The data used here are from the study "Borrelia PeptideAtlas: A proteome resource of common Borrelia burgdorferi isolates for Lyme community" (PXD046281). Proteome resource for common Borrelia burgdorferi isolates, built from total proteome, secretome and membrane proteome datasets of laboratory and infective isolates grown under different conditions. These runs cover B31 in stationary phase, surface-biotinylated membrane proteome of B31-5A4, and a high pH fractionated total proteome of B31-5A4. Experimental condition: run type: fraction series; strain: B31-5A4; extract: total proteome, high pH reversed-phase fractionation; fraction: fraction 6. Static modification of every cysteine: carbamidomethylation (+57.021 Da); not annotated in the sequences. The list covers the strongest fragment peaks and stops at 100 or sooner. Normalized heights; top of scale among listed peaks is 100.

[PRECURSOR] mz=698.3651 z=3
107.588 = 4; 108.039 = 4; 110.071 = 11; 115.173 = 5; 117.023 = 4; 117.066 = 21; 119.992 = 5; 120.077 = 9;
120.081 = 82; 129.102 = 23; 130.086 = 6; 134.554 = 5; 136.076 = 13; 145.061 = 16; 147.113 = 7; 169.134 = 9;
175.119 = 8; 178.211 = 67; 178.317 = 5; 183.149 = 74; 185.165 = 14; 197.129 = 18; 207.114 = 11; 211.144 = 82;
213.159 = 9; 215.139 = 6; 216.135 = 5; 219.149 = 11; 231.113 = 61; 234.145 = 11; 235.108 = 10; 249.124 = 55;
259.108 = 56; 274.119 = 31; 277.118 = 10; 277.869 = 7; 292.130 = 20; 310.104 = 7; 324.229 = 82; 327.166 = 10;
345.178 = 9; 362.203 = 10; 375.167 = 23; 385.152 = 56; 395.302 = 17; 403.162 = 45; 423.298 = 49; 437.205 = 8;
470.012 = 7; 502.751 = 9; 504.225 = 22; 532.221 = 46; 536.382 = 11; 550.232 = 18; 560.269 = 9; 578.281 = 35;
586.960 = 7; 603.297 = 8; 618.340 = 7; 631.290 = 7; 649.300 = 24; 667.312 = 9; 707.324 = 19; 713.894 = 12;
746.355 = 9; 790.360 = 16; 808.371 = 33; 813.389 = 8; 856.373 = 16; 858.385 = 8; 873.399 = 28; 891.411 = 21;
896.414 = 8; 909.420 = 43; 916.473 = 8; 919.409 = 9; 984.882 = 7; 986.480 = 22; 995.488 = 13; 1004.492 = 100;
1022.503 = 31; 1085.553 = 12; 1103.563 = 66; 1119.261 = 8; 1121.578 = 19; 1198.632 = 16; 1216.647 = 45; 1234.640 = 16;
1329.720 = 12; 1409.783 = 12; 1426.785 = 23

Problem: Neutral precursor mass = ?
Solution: 2092.073 Da; that is (m/z − 1.00728) times 3.

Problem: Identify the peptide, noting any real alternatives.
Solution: (pyro)-EFGSFVPILVLTTESEQSK, probability 0.99

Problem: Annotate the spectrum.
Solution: 117.07 [internal-GS-CO]; 120.08 [Imm-F]; 129.10 [y1-H2O]; 130.09 [y1-NH3]; 145.06 [internal-GS]; 147.11 [y1]; 169.13 [internal-VP-CO]; 183.15 [internal-PI-CO]; 185.17 [internal-LV-CO]; 197.13 [internal-VP]; 207.11 [internal-SF-CO]; 211.14 [internal-PI]; 213.16 [internal-LV]; 215.14 [internal-LT]; 216.14 [y2-H2O]; 231.11 [a2]; 234.15 [y2]; 235.11 [internal-SF]; 259.11 [b2]; 274.12 [internal-FGS-H2O]; 292.13 [internal-FGS]; 324.23 [internal-PIL]; 345.18 [y3-NH3]; 362.20 [y3]; 375.17 [a4]; 385.15 [b4-H2O]; 403.16 [b4]; 423.30 [internal-VPIL]; 502.75 [y9-H2O++]; 532.22 [b5-H2O]; 536.38 [internal-PILVL]; 550.23 [b5]; 560.27 [y5-H2O]; 578.28 [y5]; 631.29 [b6-H2O]; 649.30 [b6]; 707.32 [y6]; 713.89 [y13-H2O++]; 746.36 [b7]; 790.36 [y7-H2O]; 808.37 [y7]; 891.41 [y8-H2O]; 909.42 [y8]; 1004.49 [y9-H2O]; 1022.50 [y9]; 1103.56 [y10-H2O]; 1121.58 [y10]; 1216.65 [y11-H2O]; 1329.72 [y12-H2O]; 1426.79 [y13-H2O]

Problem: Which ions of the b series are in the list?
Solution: b2, b4, b5, b6 and b7.

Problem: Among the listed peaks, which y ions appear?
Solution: y1, y2, y3, y5, y6, y7, y8, y9 and y10.